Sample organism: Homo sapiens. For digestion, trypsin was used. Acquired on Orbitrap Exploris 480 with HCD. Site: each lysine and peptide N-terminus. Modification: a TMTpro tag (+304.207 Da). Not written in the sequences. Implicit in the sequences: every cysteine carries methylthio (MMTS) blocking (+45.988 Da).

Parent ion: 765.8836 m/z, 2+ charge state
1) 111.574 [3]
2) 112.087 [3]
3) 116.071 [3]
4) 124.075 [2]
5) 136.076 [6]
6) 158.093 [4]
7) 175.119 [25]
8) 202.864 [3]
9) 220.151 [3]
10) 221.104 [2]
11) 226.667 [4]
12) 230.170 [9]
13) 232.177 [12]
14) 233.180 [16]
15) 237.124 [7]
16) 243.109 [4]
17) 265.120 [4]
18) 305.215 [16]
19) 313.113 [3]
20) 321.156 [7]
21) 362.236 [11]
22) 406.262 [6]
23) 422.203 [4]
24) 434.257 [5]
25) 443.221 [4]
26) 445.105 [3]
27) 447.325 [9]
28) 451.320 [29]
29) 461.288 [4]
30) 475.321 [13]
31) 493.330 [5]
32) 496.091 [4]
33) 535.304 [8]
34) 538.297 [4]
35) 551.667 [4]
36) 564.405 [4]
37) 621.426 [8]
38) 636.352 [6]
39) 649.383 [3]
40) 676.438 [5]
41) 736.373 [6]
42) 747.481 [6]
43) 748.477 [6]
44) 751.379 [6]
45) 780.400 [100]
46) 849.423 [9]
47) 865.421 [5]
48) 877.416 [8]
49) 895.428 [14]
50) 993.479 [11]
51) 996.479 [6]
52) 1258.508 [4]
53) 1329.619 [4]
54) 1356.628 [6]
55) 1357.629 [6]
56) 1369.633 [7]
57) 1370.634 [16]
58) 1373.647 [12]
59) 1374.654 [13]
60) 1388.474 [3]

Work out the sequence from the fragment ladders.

The 2+ precursor at m/z 765.8836 corresponds to a neutral mass of 1529.753 Da.

y ions read from the C-terminal end; the starting point is water plus a proton (19.018):
y1 175.119: +156.101 = R
y 538.297: +363.178 = a gap (residues unknown)
y 780.400: +242.103 = a gap that fits N + Q (order open)
y 895.428: +115.028 = a mass that would fit D
y 996.479: +101.051 = T
Intact peptide (MH+) less the final y ion: 534.28 = a gap that fits D + D, or E + T, after taking off the terminal +304.21 (order open)

We read the b series from the N-terminus, starting from a proton (1.007):
b1 406.262: +405.255 = T with the terminal +304.21
b2 535.304: +129.042 = E
b3 636.352: +101.048 = T
b4 751.379: +115.027 = a mass that would fit D
b 865.421: +114.042 = a mass that would fit N, or G + G
b 993.479: +128.058 = Q

Reading, N- to C-terminus: TET<gap 115.027><gap 114.042>Q<gap 363.178>R (unresolved stretches are given as masses).

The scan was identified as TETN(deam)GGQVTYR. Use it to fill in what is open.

- N(deam): calculated 115.027, observed 115.027
- GG: calculated 114.043, observed 114.042
- VTY: calculated 363.179, observed 363.178
Total: 1529.765 Da calculated, 1529.753 Da from the precursor.

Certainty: 0.99
Fragment matches: y7 = 780.400; y1 = 175.119; cleaved tag = 305.215; y8 = 895.428; b7 = 993.479; y8-H2O = 877.416; b2 = 535.304; y2-NH3 = 321.156; TY-CO internal = 237.124; b4 = 751.379; y9 = 996.479; b3 = 636.352; b1 = 406.262; Imm-Y = 136.076; b6 = 865.421; y1-NH3 = 158.093; TY internal = 265.120; GGQ internal = 243.109; y4 = 538.297; y3-NH3 = 422.203; Imm-R-NH3 = 112.087